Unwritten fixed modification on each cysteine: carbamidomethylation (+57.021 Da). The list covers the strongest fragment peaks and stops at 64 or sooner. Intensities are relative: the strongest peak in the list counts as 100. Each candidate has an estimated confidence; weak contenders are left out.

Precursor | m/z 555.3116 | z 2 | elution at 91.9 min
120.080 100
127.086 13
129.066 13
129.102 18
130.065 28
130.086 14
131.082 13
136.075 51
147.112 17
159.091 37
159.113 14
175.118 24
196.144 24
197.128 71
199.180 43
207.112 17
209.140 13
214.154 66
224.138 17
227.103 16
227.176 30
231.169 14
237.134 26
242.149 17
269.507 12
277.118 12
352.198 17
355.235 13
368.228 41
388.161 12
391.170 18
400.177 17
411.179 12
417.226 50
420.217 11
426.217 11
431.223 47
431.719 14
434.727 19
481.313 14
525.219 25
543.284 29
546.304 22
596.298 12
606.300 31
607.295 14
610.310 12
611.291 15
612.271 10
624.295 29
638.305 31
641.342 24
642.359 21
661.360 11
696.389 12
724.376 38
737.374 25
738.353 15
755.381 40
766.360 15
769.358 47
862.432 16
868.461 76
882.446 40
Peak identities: {"231.169": "y2", "368.228": "y3", "481.313": "y4", "641.342": "y5", "755.381": "y6", "868.461": "y7", "242.149": "b2", "355.235": "b3", "738.353": "y6-NH3", "224.138": "b2-H2O", "611.291": "b5-H2O", "612.271": "b5-NH3", "724.376": "b6-H2O", "862.432": "b7-NH3", "431.223": "b7-H2O++", "431.719": "b7-NH3++", "214.154": "a2", "546.304": "parent-H2O++", "388.161": "int(LNC)", "411.179": "int(CLH)", "525.219": "int(NCLH)"}
Best hit: QLLNCLHVI (very high)
Theoretical neutral mass: 1108.6063 Da | Precursor error: +2.1 ppm | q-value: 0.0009 | Neutral mass: 1108.609 Da | Cleavage: one end was not made by the enzyme | Residues whose order the peaks leave open: Q1-L2, V8-I9

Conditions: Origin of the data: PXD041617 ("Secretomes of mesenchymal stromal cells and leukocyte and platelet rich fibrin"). The origin of the sample is Homo sapiens. Conditioned media (48 h supplement-free culture or L-PRF), 3 kDa ultrafiltration, BCA assay, 10 µg protein trypsin digested; 0.5 µg peptides on Ultimate 3000 nano-LC with Orbitrap Exploris 480, label-free quantitation. Sample conditions: material: L-PRF conditioned medium; extract: conditioned medium, 3 kDa ultrafiltration. The digest was prepared with trypsin. Frag. method: HCD.